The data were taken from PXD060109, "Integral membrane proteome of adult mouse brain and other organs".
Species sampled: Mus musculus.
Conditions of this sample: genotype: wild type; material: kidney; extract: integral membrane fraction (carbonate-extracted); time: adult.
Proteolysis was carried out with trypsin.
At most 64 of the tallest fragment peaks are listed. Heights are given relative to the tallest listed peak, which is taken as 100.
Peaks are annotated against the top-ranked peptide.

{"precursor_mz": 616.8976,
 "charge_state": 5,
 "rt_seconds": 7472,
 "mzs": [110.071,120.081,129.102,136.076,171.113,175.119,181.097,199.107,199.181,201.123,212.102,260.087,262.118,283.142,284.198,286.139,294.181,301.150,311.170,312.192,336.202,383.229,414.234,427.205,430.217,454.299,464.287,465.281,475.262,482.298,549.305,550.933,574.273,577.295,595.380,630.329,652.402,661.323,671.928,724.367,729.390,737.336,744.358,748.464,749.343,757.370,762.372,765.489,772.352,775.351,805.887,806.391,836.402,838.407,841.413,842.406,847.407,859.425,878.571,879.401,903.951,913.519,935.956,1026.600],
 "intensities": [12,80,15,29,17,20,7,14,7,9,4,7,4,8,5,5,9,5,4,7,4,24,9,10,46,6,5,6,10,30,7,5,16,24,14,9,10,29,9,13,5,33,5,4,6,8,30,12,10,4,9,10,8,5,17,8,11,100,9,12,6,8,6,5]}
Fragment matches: 175.119 [y1]; 427.205 [y3]; 574.273 [y4]; 737.336 [y5]; 836.402 [y6]; 749.343 [y11^2]; 805.887 [y12^2]; 879.401 [y13^2]; 935.956 [y14^2]; 301.150 [b3]; 414.234 [b4]; 577.295 [b5]; 724.367 [b6]; 838.407 [b7]; 847.407 [y13-CH4SO^2]; 903.951 [y14-CH4SO^2]; 283.142 [b3-H2O]; 199.107 [b4-NH3^2]; 549.305 [a5]; 260.087 [internal SGD]; 286.139 [internal GDI]; 110.071 [imm H]; 120.081 [imm F]; 136.076 [imm Y]; 806.391 [y12^2 iso1]
Leading candidate: KGDIYFNSGDLLM(+15.99)IDRENFVYFHDR
Estimated confidence: near certain, 99%
Close rivals: none found
PTMs: oxidation on M13; Formula: C139H202N36O42S; Calculated mass: 3079.4498 Da; Error: +0.6 ppm; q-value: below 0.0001; Protein match: Long-chain fatty acid transport protein 2 (Slc27a2, O35488); Protein positions: 456-480; Species: Mus musculus; Order not fixed by the main ion series: K1-D3, S8-L11, D15-F19, H23-D24